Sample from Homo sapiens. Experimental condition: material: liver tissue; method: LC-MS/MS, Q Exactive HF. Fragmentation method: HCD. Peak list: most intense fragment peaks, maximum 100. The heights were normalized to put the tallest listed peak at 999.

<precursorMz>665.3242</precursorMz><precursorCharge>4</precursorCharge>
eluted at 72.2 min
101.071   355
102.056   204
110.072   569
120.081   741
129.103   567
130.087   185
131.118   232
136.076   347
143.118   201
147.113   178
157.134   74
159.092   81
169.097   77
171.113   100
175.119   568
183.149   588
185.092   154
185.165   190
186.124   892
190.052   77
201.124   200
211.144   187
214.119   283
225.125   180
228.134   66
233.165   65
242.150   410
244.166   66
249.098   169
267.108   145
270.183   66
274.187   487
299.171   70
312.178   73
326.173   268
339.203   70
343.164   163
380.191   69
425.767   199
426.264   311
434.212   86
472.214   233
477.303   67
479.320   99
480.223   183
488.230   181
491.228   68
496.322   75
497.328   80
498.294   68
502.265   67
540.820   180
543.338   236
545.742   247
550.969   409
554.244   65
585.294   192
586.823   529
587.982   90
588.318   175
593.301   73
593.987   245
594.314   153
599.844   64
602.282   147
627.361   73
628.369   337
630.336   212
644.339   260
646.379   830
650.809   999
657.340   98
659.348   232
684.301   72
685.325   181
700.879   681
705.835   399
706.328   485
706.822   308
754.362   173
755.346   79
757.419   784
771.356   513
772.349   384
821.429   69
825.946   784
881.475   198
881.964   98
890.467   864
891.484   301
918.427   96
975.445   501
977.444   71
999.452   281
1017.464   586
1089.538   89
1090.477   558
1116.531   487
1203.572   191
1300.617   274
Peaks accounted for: y1 +R = 175.12, y2 +H = 312.18, y3 +C(+57.02) = 472.21, y4 +L = 585.29, y6 +GE = 771.36, y7 +F = 918.43, y8 +G = 975.45, y8++ = 488.23, y9 +D = 1090.48, y9++ = 545.74, y10 +L = 1203.57, y10++ = 602.28, y11 +P = 1300.62, y11++ = 650.81, y11+++ = 434.21, b6 = 685.33, b6++ = 343.16, b10 = 1017.46, b11 +V = 1116.53, y12-H2O++ = 705.84, y12-NH3++ = 706.33, b7-H2O = 754.36, b10-H2O = 999.45, a2 = 233.17, a6 = 657.34, internal GVL = 270.18, internal PLD = 326.17, internal LQP = 339.20, immonium Q = 101.07, immonium E = 102.06, immonium H = 110.07, immonium F = 120.08
Proposed sequence: FLTHGESSTGVLQPLDGFGELC(+57.02)HR isolated at M+1 (0.90)
PTMs: carbamidomethylation on C22
Chemical formula: C116H177N33O37S
Theoretical neutral mass: 2656.2704 Da
Bond coverage: 13 of 23
Taxon: Homo sapiens
Measured neutral mass: 2657.268 Da (M+1 peak)
Residues whose order the peaks leave open: F1-E6, S7-G10, L12-Q13, G19-E20